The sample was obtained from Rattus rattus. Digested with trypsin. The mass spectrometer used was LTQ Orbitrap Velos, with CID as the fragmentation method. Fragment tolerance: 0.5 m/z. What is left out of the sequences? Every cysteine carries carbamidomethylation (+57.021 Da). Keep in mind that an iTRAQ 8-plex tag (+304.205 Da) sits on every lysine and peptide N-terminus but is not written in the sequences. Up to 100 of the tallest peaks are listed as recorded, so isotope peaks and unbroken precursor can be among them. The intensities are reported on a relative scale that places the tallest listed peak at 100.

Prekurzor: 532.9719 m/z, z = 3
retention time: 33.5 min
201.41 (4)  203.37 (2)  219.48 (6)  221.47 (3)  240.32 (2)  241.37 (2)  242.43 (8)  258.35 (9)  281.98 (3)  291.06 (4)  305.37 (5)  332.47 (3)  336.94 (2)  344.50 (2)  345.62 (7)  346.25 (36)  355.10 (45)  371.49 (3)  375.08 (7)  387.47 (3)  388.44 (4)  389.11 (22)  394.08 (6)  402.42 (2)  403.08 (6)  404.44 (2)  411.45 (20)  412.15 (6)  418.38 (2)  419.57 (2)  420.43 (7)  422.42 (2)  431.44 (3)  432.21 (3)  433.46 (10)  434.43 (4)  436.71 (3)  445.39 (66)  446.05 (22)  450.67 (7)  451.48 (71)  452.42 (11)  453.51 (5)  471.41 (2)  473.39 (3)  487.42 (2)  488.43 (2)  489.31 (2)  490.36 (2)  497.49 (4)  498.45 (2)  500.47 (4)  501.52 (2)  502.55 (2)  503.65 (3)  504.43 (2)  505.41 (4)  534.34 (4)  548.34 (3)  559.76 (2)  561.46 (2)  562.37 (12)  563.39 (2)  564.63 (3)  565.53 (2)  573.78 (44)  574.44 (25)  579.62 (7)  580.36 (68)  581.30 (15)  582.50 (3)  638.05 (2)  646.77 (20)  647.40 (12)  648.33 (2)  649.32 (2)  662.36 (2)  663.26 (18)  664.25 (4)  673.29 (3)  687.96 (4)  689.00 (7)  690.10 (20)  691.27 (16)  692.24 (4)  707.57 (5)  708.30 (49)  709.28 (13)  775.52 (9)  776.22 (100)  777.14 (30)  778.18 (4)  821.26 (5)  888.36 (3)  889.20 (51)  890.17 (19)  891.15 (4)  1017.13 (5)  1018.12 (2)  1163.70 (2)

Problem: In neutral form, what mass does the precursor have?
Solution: Result 1595.894 Da; calc: (m/z − 1.00728) × 3.

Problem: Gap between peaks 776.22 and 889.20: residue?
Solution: The residue matching the gap of 112.98 is leucine or isoleucine (L/I), residue mass 113.08.

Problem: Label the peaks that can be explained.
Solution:
* 355.10 = y3++
* 389.11 = b4++
* 411.45 = y4++
* 433.46 = b1 or y1-H2O
* 445.39 = b5++
* 451.48 = y1
* 452.42 = y1 13C
* 548.34 = b2
* 562.37 = y2-H2O
* 563.39 = y2-H2O 13C
* 573.78 = b7++
* 580.36 = y2
* 581.30 = y2 13C
* 663.26 = b3
* 664.25 = b3 13C
* 708.30 = y3
* 709.28 = y3 13C
* 776.22 = b4
* 777.14 = b4 13C
* 889.20 = b5
* 890.17 = b5 13C

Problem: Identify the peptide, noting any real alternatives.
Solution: QDDIIQEK 99%